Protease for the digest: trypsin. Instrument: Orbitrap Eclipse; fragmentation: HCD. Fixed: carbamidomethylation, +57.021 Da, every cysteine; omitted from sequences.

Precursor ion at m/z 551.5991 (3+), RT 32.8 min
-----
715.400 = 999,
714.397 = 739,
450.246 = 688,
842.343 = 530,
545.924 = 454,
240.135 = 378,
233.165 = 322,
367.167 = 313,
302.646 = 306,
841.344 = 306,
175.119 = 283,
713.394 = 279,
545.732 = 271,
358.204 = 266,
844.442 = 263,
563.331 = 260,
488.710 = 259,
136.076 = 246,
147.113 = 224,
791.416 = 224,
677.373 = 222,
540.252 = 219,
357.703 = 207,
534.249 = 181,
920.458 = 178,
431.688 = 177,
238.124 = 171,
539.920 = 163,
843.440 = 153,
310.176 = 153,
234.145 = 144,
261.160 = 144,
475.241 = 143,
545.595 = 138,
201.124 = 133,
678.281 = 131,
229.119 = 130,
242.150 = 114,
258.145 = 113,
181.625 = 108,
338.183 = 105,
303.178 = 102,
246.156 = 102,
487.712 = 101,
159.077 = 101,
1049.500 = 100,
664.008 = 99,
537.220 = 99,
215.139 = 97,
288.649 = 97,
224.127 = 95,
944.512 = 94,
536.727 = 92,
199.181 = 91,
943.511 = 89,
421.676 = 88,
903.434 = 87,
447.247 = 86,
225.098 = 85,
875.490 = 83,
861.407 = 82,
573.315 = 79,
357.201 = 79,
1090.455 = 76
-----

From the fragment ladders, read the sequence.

Neutral mass 1651.775 Da (precursor m/z 551.5991, 3+).

y ladder from the C-terminus, baseline water + proton = 19.018:
y1 175.119: +156.101 = R
y2 303.178: +128.059 = Q
y3 450.246: +147.068 = F
y4 563.331: +113.085 = L/I
y5 677.373: +114.042 = N
y6 791.416: +114.043 = N
y7 920.458: +129.042 = E
y8 1049.500: +129.042 = E
What is left from the last y ion to MH+: 603.28 = an open gap

Beginning at a proton (1.007), read the b ions from the N-terminus:
b2 225.098: +224.091 = possibly H + S (order not shown)
b3 338.183: +113.085 = L/I
b4 475.241: +137.058 = H
b? 1090.455: +615.214 = an open gap

From b 475.241, y 1049.500 and the neutral mass: 129.05 = E

Partial sequence: (224.091 Da)LHEEENNLFQR. Leu and Ile weigh the same, so both are written L.

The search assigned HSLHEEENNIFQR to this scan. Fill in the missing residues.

224.091 Da is HS, whose residues add up to 224.091.
Total: 1651.770 Da calculated, 1651.775 Da from the precursor.

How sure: confident, 99%
Peak identities: 175.119 y1, 303.178 y2, 450.246 y3, 563.331 y4, 677.373 y5, 791.416 y6, 920.458 y7, 1049.500 y8, 225.098 b2, 338.183 b3, 475.241 b4, 238.124 b4++, 302.646 b5++, 367.167 b6++, 431.688 b7++, 488.710 b8++, 1090.455 b9, 545.732 b9++, 903.434 y7-NH3, 229.119 b4-H2O++, 536.727 b9-H2O++, 537.220 b9-NH3++, 447.247 a4, 545.595 prec-H2O+++, 545.924 prec-NH3+++